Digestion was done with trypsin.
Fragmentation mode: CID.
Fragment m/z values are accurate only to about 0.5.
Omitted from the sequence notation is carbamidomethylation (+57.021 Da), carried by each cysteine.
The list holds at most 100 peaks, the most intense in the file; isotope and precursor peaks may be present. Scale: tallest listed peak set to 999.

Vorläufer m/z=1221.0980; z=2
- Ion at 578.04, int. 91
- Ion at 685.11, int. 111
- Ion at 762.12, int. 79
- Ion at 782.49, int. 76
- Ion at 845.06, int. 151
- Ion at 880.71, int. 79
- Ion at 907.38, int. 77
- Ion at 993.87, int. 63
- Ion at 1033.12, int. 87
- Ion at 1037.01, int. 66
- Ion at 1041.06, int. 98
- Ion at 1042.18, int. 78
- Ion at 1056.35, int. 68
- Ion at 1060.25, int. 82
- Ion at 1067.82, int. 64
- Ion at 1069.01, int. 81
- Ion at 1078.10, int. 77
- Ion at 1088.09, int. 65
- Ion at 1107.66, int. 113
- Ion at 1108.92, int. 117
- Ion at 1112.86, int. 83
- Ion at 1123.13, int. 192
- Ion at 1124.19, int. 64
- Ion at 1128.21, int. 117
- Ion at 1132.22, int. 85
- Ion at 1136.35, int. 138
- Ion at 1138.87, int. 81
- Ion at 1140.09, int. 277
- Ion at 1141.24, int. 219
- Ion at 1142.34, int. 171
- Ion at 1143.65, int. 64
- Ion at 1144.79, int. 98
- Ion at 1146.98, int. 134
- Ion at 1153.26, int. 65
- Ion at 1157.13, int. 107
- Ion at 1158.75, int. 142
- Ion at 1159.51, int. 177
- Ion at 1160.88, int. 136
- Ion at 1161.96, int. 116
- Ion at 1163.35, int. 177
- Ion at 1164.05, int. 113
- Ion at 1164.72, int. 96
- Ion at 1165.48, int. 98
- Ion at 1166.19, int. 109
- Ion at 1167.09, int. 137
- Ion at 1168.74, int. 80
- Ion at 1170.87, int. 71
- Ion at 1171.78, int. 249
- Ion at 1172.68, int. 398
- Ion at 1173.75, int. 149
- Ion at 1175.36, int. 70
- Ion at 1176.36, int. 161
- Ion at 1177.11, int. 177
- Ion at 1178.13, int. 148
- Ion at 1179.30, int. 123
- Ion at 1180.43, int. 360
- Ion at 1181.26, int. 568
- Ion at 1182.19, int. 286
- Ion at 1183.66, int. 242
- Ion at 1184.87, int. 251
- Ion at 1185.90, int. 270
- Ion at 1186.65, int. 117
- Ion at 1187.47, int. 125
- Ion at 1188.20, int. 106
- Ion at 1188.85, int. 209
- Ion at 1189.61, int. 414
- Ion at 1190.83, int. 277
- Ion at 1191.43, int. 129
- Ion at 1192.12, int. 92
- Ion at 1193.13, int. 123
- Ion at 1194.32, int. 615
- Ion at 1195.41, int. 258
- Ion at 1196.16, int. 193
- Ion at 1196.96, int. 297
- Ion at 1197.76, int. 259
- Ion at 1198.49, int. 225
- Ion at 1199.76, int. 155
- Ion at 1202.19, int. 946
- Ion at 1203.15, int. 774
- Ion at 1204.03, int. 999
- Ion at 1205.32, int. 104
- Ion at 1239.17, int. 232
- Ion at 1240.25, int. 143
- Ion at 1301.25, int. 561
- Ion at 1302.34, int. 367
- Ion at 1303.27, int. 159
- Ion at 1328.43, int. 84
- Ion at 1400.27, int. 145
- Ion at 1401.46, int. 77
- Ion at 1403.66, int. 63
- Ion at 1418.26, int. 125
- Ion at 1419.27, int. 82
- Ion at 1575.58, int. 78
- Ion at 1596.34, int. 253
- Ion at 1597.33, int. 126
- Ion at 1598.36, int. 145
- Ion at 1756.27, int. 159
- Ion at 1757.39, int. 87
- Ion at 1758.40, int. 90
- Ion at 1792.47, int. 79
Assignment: NIDDQVCPVVVPDDIIASQSEK (90%)
Mods: only the fixed ones
Chemical formula: C103H169N27O39S
Theoretical neutral mass: 2440.1792 Da
Neutral mass: 2440.181 Da
Residues whose order the peaks leave open: N1-V6, P8-V9, P12-I15, S18-K22
Ion assignments: 578.04 y5; 685.11 b6; 762.12 y7; 845.06 b7; 1041.06 b9; 1042.18 b9 isotope; 1088.09 y10-NH3; 1123.13 b10-NH3; 1124.19 b10-NH3 isotope; 1140.09 b10; 1141.24 b10 isotope; 1202.19 y11; 1203.15 y11 isotope; 1239.17 b11; 1240.25 b11 isotope; 1301.25 y12; 1302.34 y12 isotope; 1400.27 y13; 1401.46 y13 isotope; 1792.47 b16